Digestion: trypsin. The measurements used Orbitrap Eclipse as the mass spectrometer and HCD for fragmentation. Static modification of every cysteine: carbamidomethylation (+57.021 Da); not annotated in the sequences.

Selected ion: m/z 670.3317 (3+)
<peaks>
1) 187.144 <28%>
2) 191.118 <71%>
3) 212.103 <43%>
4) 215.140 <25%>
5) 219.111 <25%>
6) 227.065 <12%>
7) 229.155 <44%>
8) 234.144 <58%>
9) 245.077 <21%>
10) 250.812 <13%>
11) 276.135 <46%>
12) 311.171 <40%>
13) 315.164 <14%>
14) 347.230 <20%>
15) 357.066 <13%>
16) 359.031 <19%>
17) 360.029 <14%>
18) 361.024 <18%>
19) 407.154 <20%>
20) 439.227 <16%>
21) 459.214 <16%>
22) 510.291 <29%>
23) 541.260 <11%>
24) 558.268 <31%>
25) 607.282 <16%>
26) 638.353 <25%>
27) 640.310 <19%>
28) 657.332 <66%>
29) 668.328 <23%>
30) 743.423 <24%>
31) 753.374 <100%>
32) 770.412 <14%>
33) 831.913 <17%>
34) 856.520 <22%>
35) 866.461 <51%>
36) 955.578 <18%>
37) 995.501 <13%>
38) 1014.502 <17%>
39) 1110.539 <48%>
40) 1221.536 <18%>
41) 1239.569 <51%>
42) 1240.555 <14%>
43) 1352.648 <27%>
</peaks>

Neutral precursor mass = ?
M = (m/z − 1.00728) × 3 = 2007.973 Da.

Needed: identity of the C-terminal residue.
Lysine, symbol K.

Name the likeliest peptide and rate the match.
AFGAPNVLEDEIDQYLSK
Estimated probability: 0.99

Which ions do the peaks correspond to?
a2: 191.12
internal PN: 212.10
b2: 219.11
internal ED-H2O: 227.07
y2: 234.14
internal ED: 245.08
b3: 276.14
y5-NH3++: 311.17
y3: 347.23
internal DQY: 407.15
y4: 510.29
b6: 558.27
y5: 638.35
b7-NH3: 640.31
b7: 657.33
y11-NH3++: 668.33
y6: 753.37
b8: 770.41
y14++: 831.91
y7: 866.46
y8: 995.50
b10: 1014.50
y9: 1110.54
y10: 1239.57
y11: 1352.65

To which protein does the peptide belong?
Nuclear protein localization protein 4 homolog (H671_7g18341, A0A061I0F3), residues 106 to 123 (not unique: other genes encoding it, 1).